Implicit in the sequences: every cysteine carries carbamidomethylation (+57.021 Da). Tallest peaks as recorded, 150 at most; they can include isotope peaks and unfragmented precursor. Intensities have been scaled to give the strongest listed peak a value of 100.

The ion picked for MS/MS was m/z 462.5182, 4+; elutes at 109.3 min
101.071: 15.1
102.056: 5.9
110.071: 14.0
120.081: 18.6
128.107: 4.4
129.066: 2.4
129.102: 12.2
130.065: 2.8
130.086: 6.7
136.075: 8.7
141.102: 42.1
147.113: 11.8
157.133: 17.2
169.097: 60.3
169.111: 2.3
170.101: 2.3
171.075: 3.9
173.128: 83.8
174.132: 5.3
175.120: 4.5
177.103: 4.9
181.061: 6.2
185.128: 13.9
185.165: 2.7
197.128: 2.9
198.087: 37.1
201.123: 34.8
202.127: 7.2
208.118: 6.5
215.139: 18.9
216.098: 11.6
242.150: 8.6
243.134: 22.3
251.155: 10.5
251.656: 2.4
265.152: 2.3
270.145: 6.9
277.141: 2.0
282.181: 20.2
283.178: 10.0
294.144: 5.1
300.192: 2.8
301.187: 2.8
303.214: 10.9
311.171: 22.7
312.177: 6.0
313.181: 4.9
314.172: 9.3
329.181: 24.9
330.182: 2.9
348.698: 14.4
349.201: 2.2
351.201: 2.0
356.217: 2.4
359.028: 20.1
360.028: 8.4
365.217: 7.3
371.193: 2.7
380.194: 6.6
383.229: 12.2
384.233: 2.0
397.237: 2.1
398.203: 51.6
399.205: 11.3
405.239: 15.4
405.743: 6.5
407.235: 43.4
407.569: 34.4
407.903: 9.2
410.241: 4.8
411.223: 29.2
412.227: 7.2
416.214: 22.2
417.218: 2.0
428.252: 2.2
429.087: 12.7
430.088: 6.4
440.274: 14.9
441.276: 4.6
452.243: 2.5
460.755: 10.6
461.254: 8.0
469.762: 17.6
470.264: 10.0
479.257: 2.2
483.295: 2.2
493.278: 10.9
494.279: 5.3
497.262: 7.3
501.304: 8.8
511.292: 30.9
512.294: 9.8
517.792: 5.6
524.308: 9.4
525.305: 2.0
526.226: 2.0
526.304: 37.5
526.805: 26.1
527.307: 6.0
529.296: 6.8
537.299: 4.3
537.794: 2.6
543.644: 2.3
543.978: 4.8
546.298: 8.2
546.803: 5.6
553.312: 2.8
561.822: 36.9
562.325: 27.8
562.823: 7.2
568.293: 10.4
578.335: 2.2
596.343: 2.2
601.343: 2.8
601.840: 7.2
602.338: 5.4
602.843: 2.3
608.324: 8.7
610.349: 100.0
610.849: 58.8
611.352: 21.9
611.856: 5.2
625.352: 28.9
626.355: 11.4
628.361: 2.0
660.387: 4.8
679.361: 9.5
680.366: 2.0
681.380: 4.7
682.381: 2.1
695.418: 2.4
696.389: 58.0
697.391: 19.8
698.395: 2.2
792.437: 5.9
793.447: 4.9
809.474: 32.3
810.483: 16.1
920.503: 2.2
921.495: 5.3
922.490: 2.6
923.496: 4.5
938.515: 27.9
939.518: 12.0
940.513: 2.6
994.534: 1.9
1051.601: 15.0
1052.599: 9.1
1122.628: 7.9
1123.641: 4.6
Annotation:
ion	m/z
Imm-Q	101.071
Imm-E	102.056
Imm-H	110.071
y1-H2O	129.102
y1-NH3	130.086
internal PA-CO	141.102
y1	147.113
internal AL-CO	157.133
internal PA	169.097
internal PA M+1	170.101
a2	173.128
a2 M+1	174.132
internal AL	185.128
internal VP	197.128
internal QS-H2O	198.087
b2	201.123
b2 M+1	202.127
internal LE-CO	215.139
internal QS	216.098
internal IQ	242.150
internal LE	243.134
internal PAL	282.181
internal SIV	300.192
a3	301.187
y2	303.214
b3-H2O	311.171
b3-H2O M+1	312.177
internal ALE	314.172
b3	329.181
b3 M+1	330.182
y6²⁺	348.698
y6²⁺ M+1	349.201
y9³⁺	351.201
internal LEI	356.217
b4-H2O	398.203
b4-H2O M+1	399.205
y7²⁺	405.239
y7²⁺ M+1	405.743
y11³⁺	407.235
y11³⁺ M+1	407.569
y11³⁺ M+2	407.903
internal PALE	411.223
internal PALE M+1	412.227
b4	416.214
b4 M+1	417.218
internal QSIV	428.252
y3	440.274
y3 M+1	441.276
y8-H2O²⁺	460.755
y8-H2O²⁺ M+1	461.254
y8²⁺	469.762
y8²⁺ M+1	470.264
a5	501.304
b5-H2O	511.292
b5-H2O M+1	512.294
y9-NH3²⁺	517.792
internal PALEI	524.308
y9²⁺	526.304
y9²⁺ M+1	526.805
y9²⁺ M+2	527.307
b5	529.296
y10-NH3²⁺	553.312
y10²⁺	561.822
y10²⁺ M+1	562.325
y10²⁺ M+2	562.823
y11-H2O²⁺	601.343
y11-NH3²⁺	601.840
y11-NH3²⁺ M+1	602.338
y11-NH3²⁺ M+2	602.843
y5-NH3	608.324
y11²⁺	610.349
y11²⁺ M+1	610.849
y11²⁺ M+2	611.352
y11²⁺ M+3	611.856
y5	625.352
y5 M+1	626.355
b6	628.361
y6-NH3	679.361
y6-NH3 M+1	680.366
y6	696.389
y6 M+1	697.391
y6 M+2	698.395
y7	809.474
y7 M+1	810.483
y8-H2O	920.503
y8-NH3	921.495
y8-NH3 M+1	922.490
y8	938.515
y8 M+1	939.518
y8 M+2	940.513
y9	1051.601
y9 M+1	1052.599
y10	1122.628
y10 M+1	1123.641
Assignment: SIQSIVPALEIANAHRK (99%)
Modifications: none; Molecular formula: C81H139N25O24; Calculated monoisotopic mass: 1846.0425 Da; Protein match: 60 kDa heat shock protein, mitochondrial (HSPD1, P10809); Taxon: Homo sapiens; Order not fixed by the main ion series: S1-I2, N13-A14

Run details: Material from Homo sapiens was analysed. Spectra were acquired by HCD fragmentation.